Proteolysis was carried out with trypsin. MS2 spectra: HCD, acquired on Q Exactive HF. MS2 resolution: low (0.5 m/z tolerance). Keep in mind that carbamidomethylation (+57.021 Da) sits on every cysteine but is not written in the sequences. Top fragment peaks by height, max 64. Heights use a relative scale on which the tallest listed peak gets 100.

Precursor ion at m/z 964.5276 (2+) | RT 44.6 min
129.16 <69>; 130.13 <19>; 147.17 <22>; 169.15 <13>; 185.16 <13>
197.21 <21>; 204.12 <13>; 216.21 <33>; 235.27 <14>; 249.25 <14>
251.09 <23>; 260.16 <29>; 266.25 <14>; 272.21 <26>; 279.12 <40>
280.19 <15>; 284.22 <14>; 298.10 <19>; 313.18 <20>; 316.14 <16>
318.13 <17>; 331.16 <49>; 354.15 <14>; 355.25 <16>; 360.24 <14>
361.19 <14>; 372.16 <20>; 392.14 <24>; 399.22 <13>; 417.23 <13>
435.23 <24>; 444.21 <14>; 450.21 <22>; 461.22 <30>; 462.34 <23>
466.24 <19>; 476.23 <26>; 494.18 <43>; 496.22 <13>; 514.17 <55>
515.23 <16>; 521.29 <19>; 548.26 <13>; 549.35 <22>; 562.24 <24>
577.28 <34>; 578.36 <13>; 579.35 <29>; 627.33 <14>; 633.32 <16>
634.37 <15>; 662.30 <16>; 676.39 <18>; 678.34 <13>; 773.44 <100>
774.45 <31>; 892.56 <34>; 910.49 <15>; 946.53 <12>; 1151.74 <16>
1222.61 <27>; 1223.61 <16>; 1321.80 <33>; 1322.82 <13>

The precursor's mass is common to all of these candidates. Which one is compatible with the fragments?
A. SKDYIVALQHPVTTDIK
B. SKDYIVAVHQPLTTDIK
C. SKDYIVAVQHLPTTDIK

SKDYIVALQHPVTTDIK, listed as A. b and y ions matched: 14 for A, 11 for B and 12 for C.

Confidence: 99%
Assigned peaks:
- 773.44: y7
- 129.16: y1-H2O
- 331.16: b3
- 494.18: b4
- 577.28: y5
- 1321.80: y12
- 216.21: b2
- 774.45: y7 M+1
- 579.35: a5
- 260.16: y2
- 1222.61: y11
- 476.23: y4 or b4-H2O
- 147.17: y1
- 313.18: b3-H2O
- 466.24: a4
- 676.39: y6
- 1223.61: y11 M+1
- 1151.74: y10
- 910.49: y8
- 578.36: y5 M+1
- 1322.82: y12 M+1
- 678.34: a6